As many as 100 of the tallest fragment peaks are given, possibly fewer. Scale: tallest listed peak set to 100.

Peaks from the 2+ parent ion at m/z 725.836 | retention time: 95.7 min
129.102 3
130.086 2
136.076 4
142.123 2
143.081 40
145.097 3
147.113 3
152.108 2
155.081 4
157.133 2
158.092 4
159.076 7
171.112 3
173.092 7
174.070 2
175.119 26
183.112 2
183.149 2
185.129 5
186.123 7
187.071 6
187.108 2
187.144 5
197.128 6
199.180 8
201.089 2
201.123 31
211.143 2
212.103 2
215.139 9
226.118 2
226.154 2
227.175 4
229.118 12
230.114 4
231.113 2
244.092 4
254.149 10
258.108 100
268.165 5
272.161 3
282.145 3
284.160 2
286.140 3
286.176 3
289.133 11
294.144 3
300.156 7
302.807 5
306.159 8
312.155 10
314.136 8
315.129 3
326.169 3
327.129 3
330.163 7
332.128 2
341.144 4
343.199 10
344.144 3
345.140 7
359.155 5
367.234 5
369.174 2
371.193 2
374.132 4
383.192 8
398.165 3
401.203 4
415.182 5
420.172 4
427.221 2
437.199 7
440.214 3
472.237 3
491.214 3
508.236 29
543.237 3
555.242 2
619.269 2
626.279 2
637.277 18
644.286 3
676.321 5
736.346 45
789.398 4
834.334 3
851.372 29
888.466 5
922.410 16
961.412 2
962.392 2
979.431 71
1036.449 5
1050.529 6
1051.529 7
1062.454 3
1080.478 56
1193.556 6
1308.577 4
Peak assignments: b2+ = 143.081, y1-NH3+ = 158.092, internal TG = 159.076, y1+ = 175.119, internal AD = 187.071, internal LT-CO = 187.144, internal LT-H2O = 197.128, internal DL-CO = 201.123, internal LT = 215.139, internal DL = 229.118, a3+ = 230.114, internal GAD = 244.092, internal LTG-H2O = 254.149, b3+ = 258.108, internal LTG = 272.161, internal ADV = 286.140, y2-NH3+ = 289.133, internal ADL = 300.156, y2+ = 306.159, internal DLT-H2O = 312.155, internal DLT = 330.163, internal EAM = 332.128, a4+ = 343.199, internal DVE = 344.144, internal TGAD = 345.140, b4+ = 371.193, internal ADLT = 401.203, internal ADVE = 415.182, y3-NH3+ = 420.172, y3+ = 437.199, b5+ = 472.237, y4-NH3+ = 491.214, y4+ = 508.236, y5-H2O+ = 619.269, y5+ = 637.277, y6+ = 736.346, y7+ = 851.372, y8+ = 922.410, y9-H2O+ = 961.412, y9+ = 979.431, y10+ = 1080.478, y11+ = 1193.556
Interpretation: AADLTGADVEAMMR (0.99)
Modifications: none; Calculated mass: 1449.6592 Da; Share of listed intensity explained: 75%; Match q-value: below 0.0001; Protein match: Large ribosomal subunit protein uL11 (rplK, B4EYV3); Taxon: Proteus mirabilis; Order not shown by the fragments: none

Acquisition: The study covers Candida albicans and Proteus mirabilis HI4320. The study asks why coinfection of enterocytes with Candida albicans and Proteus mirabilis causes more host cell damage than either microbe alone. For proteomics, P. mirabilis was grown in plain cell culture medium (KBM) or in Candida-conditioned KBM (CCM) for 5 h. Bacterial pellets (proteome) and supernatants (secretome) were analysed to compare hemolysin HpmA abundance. Cleavage enzyme: trypsin. Mass spectrometer used: Q Exactive HF.